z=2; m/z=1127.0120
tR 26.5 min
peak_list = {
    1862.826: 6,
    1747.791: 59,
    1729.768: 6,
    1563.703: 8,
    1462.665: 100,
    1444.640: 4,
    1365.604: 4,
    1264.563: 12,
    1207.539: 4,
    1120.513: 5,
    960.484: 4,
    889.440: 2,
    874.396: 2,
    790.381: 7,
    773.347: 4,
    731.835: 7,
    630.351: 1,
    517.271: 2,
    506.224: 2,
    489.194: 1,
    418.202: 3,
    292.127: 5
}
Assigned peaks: 418.202: y4+, 517.271: y5+, 630.351: y6+, 790.381: y7+, 889.440: y8+, 960.484: y9+, 1120.513: y10+, 1207.539: y11+, 1264.563: y12+, 1365.604: y13+, 1462.665: y14+, 731.835: y14++, 1563.703: y15+, 1747.791: y17+, 874.396: y17++, 1862.826: y18+, 292.127: b2+, 506.224: b4+, 1444.640: y14-H2O+, 1729.768: y17-H2O+, 489.194: b4-NH3+, 773.347: b7-H2O+
Assignment: YQVDPSTPTGSC(+57.02)AVC(+57.02)IVGGER
Conf.: 0.99
Close rivals: none in contention
Mods: carbamidomethylation on C12 and carbamidomethylation on C15; Calculated mass: 2252.0202 Da; Precursor error: -4.8 ppm; Bond coverage: 15 of 20; Order not fixed by the main ion series: Y1-Q2, P5-S6, G18-R21

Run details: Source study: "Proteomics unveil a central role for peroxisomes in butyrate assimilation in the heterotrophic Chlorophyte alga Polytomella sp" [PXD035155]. The specimen is from Polytomella sp. SAG 198.80. Conditions of this sample: strain: SAG 198.80; material: cells; medium: HAP medium with acetate (1 gC/L); time: exponential growth phase. Proteins were proteolysed with trypsin. These spectra were measured on Q Exactive HF.